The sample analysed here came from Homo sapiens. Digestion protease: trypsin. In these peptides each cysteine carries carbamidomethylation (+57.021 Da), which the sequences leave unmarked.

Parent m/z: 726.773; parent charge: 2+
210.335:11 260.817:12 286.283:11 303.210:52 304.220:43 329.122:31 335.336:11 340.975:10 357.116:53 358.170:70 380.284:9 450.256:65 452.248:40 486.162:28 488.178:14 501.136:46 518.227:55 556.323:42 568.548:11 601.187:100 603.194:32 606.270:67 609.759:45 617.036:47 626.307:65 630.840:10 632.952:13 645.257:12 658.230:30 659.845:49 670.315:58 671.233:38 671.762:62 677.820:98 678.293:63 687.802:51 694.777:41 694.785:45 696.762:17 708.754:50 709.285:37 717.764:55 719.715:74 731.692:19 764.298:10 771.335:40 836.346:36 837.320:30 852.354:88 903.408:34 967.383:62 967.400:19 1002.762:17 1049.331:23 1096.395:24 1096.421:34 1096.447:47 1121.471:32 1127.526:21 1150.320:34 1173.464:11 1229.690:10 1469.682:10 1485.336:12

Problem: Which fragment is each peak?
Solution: 303.210 y(2); 450.256 y(3); 852.354 y(7); 967.383 y(8); 1096.421 y(9); 357.116 b(2); 486.162 b(3); 601.187 b(4); 1150.320 b(9); 329.122 a(2); 717.764 precursor-H2O(2+)

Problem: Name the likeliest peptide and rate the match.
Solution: IY(ph)EDGDDDM(ox)KR - 0.99

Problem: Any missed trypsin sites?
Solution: Yes, 1: after K10.

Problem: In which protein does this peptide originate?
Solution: Calcyclin-binding protein (CACYBP, Q9HB71), residues 198 to 208.